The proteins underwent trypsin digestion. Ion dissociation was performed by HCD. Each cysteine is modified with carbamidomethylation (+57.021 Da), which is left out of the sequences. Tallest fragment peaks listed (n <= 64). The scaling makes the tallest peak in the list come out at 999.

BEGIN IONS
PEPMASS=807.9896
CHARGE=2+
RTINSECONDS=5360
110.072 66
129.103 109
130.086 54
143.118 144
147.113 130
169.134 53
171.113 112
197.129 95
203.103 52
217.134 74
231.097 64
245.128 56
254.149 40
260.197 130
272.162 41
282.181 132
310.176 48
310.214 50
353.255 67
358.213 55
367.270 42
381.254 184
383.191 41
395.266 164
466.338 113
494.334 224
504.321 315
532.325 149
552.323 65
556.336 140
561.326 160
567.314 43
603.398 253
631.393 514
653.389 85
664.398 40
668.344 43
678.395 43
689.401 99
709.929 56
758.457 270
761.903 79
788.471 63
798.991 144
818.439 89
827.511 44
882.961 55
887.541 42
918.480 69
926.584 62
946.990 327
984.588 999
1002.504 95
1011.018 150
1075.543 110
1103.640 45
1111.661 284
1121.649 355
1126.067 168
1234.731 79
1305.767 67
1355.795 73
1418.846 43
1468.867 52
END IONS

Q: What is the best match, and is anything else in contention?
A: VPLALHPVVGQPFLK (almost certain)

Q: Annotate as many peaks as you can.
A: 110.072 [H immonium], 129.103 [y1-H2O], 130.086 [y1-NH3], 147.113 [y1], 169.134 [a2], 197.129 [b2], 217.134 [int. PF-CO], 245.128 [int. PF], 260.197 [y2], 282.181 [int. PLA], 310.214 [b3], 353.255 [a4], 358.213 [int. PFL], 381.254 [b4], 395.266 [int. PLAL], 466.338 [a5], 494.334 [b5], 504.321 [y4], 532.325 [int. PLALH], 556.336 [b11++], 561.326 [y10++], 603.398 [a6], 631.393 [b6], 653.389 [y12++], 678.395 [b13++], 689.401 [y6], 709.929 [y13++], 758.457 [y14++], 788.471 [y7], 798.991 [precursor-H2O++], 827.511 [b8], 887.541 [y8], 926.584 [b9], 984.588 [y9], 1111.661 [b11], 1121.649 [y10], 1234.731 [y11], 1305.767 [y12], 1355.795 [b13], 1418.846 [y13], 1468.867 [b14]

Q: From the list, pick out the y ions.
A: y1, y2, y4, y6, y7, y8, y9, y10, y11, y12, y13 and y14.

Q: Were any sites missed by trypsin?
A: Zero missed sites.

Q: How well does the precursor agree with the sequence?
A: The error is -0.7 ppm relative to the theoretical m/z of 807.9901.